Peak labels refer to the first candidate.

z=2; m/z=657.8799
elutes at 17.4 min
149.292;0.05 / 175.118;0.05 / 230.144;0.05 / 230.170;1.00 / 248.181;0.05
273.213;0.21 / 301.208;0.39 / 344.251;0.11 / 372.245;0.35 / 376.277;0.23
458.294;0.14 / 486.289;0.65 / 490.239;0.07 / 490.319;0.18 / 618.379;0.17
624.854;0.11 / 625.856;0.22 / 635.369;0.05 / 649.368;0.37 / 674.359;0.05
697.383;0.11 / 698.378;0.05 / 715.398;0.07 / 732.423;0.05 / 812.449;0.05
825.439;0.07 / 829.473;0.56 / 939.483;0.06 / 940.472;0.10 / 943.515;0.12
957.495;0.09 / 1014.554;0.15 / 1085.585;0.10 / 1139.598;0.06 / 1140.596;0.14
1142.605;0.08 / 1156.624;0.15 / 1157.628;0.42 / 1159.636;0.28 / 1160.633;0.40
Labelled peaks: 376.277 (y1 +K(tmt)), 490.319 (y2 +N), 618.379 (y3 +Q), 732.423 (y4 +N), 829.473 (y5 +P), 943.515 (y6 +N), 1014.554 (y7 +A), 301.208 (b1 +(tmt)-A), 372.245 (b2 +A), 486.289 (b3 +N), 697.383 (b5 +PN), 825.439 (b6 +Q), 939.483 (b7 +N), 715.398 (y4-NH3), 812.449 (y5-NH3), 273.213 (a1), 344.251 (a2), 458.294 (a3), 649.368 (prec-NH3(2+)), 230.170 (cleaved tag)
Candidate peptides:
* (tmt)-AANPNQNK(tmt) 0.99
Mods: a TMT 6/10/11-plex tag on the N-terminus and a TMT 6/10/11-plex tag on K8
Chemical formula: C50[13C]8H97N15[15N]2O17
Calculated mass: 1313.7457 Da
Share of listed intensity explained: 66%
Backbone bonds with an ion: 7 of 7
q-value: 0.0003
Peptide ends: one end was not made by the enzyme
Order not shown by the fragments: none

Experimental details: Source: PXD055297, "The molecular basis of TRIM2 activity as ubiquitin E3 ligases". The study's record names Homo sapiens and Mus musculus. Conditions of this sample: method: TMT isobaric labelling, high pH reversed-phase fractionation, nanoLC-MS/MS DDA; fraction: fraction 10. The protease used was trypsin. Fragment ions were generated by HCD.